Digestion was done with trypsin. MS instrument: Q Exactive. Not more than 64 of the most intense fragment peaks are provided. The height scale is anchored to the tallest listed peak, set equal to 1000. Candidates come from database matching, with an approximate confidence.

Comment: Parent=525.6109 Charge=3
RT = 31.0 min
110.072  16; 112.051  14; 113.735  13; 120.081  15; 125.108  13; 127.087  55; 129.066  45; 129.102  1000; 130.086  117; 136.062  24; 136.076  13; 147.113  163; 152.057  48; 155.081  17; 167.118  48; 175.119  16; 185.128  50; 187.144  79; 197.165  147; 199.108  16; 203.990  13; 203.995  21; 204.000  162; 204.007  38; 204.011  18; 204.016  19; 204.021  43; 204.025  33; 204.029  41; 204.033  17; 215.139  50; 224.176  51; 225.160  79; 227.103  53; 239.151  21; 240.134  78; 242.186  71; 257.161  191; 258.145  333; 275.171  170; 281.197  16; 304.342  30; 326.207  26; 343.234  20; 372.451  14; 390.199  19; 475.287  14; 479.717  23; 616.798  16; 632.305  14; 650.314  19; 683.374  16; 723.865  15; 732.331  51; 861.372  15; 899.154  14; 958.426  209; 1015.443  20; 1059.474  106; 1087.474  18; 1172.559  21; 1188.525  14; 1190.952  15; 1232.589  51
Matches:
- KLTPEERAPYDQK | very strong
Modifications: none
Monoisotopic mass: 1573.8100 Da
Precursor error: +0.5 ppm
Explained intensity: 57%
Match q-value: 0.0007
Measured neutral mass: 1573.811 Da
Peak labels:
147.113: y1
275.171: y2
390.199: y3
650.314: y5
1232.589: y10
616.798: y10^2
723.865: y12^2
242.186: b2
343.234: b3
129.102: y1-H2O
130.086: y1-NH3
257.161: y2-H2O
258.145: y2-NH3
632.305: y5-H2O
224.176: b2-H2O
225.160: b2-NH3
326.207: b3-NH3
136.076: immonium Y